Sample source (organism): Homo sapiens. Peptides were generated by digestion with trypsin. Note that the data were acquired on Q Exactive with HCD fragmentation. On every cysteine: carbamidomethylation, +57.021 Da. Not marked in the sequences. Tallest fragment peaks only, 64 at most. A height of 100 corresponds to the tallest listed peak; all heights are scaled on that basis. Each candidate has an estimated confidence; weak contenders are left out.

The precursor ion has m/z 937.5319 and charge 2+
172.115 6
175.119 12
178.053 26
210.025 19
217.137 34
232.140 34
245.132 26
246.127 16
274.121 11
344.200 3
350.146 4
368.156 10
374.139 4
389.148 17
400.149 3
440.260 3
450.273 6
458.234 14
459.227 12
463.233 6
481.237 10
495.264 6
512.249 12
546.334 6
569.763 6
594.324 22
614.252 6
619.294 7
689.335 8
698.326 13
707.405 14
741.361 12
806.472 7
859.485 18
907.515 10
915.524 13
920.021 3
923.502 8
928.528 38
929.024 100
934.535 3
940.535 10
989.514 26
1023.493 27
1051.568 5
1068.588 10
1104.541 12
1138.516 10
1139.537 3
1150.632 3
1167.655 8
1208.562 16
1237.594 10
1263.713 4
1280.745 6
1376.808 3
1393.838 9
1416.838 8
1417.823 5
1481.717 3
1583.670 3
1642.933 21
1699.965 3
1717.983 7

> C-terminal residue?
Arginine [R].

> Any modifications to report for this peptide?
Yes, the peptide is modified: acetylation on the N-terminus.

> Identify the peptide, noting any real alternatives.
(ac)-SHTILLVQPTKRPEGR
Confidence: 99%

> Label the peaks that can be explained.
| m/z | ion |
|---|---|
| 175.119 | y1 |
| 232.140 | y2 |
| 458.234 | y4 |
| 940.535 | y8 |
| 1068.588 | y9 |
| 1167.655 | y10 |
| 1280.745 | y11 |
| 1393.838 | y12 |
| 368.156 | b3 |
| 481.237 | b4 |
| 594.324 | b5 |
| 707.405 | b6 |
| 806.472 | b7 |
| 934.535 | b8 |
| 1416.838 | b12 |
| 1642.933 | b14 |
| 1699.965 | b15 |
| 923.502 | y8-NH3 |
| 1051.568 | y9-NH3 |
| 1150.632 | y10-NH3 |
| 1263.713 | y11-NH3 |
| 1376.808 | y12-NH3 |
| 350.146 | b3-H2O |
| 463.233 | b4-H2O |
| 928.528 | prec-H2O²⁺ |
| 929.024 | prec-NH3²⁺ |

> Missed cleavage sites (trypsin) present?
1 found, after K11.

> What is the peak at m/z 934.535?
Identity of m/z 934.535: b8 - the first 8 residues (SHTILLVQ), charge 1+.

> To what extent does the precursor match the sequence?
The calculated m/z equals 937.5340; accordingly, the error equals -2.2 ppm.

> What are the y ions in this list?
y1, y2, y4, y8, y9, y10, y11 and y12.